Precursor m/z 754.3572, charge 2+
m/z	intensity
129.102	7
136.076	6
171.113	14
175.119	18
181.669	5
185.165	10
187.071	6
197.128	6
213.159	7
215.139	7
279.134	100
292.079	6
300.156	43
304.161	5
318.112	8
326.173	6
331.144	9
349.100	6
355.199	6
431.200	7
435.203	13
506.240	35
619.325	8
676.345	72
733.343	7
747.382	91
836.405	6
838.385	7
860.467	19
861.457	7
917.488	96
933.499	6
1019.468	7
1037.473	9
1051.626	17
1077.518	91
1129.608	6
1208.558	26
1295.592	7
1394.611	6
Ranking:
  LGEMC[+57.0215]GLAGIAMER [0.99]
Mods: carbamidomethylation on C5 | Monoisotopic mass: 1506.6993 Da | Error: +0.4 ppm | Share of listed intensity explained: 70% | Cleavages seen: 12 of 13 | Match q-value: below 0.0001 | From protein: Phosphate-specific transport system accessory protein PhoU homolog 2 (phoU2, P9WI95) | Protein positions: 16-29 | Organism: Mycobacterium tuberculosis
Fragment matches:
m/z 171.113: b2
m/z 175.119: y1
m/z 187.071: internal GE
m/z 292.079: internal MC[+57.0215]
m/z 300.156: b3
m/z 304.161: y2
m/z 318.112: internal GEM
m/z 331.144: internal C[+57.0215]GL
m/z 349.100: internal MC[+57.0215]G
m/z 431.200: b4
m/z 435.203: y3
m/z 506.240: y4
m/z 619.325: y5
m/z 676.345: y6
m/z 747.382: y7
m/z 860.467: y8
m/z 917.488: y9
m/z 1077.518: y10
m/z 1208.558: y11

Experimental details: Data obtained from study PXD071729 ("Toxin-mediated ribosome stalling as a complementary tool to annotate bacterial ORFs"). Species of origin: Mycobacterium tuberculosis H37Rv. Digestion was done with trypsin. For these measurements the instrument was Orbitrap Eclipse.